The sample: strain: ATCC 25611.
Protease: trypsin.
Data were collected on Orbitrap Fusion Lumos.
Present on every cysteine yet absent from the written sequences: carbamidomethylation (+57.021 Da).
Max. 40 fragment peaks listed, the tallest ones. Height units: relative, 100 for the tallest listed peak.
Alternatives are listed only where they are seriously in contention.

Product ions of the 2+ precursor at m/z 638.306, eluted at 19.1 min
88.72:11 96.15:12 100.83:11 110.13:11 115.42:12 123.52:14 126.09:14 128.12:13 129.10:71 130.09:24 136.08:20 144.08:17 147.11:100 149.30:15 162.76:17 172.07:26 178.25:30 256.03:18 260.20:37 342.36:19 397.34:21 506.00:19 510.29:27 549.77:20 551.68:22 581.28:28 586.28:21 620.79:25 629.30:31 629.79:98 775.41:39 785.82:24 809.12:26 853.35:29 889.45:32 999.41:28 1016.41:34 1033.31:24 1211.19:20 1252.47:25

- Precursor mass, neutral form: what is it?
  The neutral mass is 1274.597 Da, from (m/z − 1.00728) × 2.

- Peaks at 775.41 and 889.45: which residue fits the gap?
  With a residue mass of 114.04, asparagine (N) matches the gap of 114.04.

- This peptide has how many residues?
  Length: 11 residues.

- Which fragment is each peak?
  {"y1": 147.11, "y2": 260.20, "y4": 510.29, "y6": 775.41, "y7": 889.45, "y10^2+": 581.28, "b2": 172.07, "b8": 853.35, "b9": 1016.41, "y1-H2O": 129.10, "y1-NH3": 130.09, "a2": 144.08, "precursor-H2O^2+": 629.30, "precursor-NH3^2+": 629.79, "imm Y": 136.08}

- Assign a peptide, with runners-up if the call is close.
  1. NGSQNHQSYLK (firm)

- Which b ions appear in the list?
  b2, b8 and b9.

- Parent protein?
  Hemin receptor (CTM58_03775, A0A2M8TTK2), residues 137 to 147 (shared; other genes: 12).

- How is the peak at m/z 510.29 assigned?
  Ion y4 is the peak at m/z 510.29: the last 4 residues (SYLK), charge 1+.